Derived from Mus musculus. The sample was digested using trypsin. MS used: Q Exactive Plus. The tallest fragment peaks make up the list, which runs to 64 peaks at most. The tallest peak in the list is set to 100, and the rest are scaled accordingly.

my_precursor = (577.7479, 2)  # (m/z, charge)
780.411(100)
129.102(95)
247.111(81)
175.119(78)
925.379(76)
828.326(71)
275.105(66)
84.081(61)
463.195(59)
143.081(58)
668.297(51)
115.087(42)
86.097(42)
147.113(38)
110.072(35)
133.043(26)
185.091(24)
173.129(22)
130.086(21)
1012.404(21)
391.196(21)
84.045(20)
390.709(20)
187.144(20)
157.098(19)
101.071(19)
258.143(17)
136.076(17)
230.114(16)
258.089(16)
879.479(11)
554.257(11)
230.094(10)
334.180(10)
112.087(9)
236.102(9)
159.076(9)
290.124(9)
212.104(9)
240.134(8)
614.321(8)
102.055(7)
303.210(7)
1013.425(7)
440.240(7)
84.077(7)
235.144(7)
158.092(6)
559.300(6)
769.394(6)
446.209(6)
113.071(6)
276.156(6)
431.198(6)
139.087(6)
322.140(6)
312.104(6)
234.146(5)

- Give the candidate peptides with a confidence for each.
  1. AASPC[Carbamidomethyl]NYSER, firm, 99%

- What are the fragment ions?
  E-H2O immonium: 84.045
E immonium: 102.055
R-NH3 immonium: 112.087
a2: 115.087
C(cam) immonium: 133.043
Y immonium: 136.076
b2: 143.081
y1-NH3: 158.092
y1: 175.119
b3-H2O: 212.104
b3: 230.114
y3: 391.196
y7 2+: 463.195
y4: 554.257
y5: 668.297
y6: 828.326
y7: 925.379
y8: 1012.404